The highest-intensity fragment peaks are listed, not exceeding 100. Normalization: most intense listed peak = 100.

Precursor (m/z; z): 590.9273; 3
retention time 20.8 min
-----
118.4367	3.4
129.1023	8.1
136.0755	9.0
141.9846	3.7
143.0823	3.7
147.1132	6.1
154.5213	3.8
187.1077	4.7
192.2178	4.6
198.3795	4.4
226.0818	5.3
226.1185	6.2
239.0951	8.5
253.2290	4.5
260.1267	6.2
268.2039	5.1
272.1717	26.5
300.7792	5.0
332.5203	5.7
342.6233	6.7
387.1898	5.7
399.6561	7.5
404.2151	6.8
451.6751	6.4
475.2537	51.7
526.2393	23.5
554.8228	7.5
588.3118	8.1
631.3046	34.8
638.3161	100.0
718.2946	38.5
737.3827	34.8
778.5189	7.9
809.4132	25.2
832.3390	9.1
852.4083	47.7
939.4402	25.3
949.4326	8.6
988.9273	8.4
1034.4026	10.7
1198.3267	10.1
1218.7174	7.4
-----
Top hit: RM[Oxidation]NGDQNSDVYAQEK
How sure: 99%
Next best: none
Mods: oxidation on M2
Intensity explained: 62%
Protein: Farnesyl pyrophosphate synthase (FDPS, P14324)
Location: 66-80
Taxon: Homo sapiens
Precursor neutral mass: 1769.760 Da
Peak labels: 147.1132 -> y1 +K, 404.2151 -> y3 +QE, 475.2537 -> y4 +A, 638.3161 -> y5 +Y, 737.3827 -> y6 +V, 852.4083 -> y7 +D, 939.4402 -> y8 +S, 718.2946 -> b6, 832.3390 -> b7 +N, 1034.4026 -> b9 +SD, 129.1023 -> y1-H2O, 387.1898 -> y3-NH3, 526.2393 -> b5-CH4SO, 451.6751 -> b8-NH3^2, 136.0755 -> Imm-Y

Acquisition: The sample originates from Homo sapiens. Note that fragmentation was by HCD.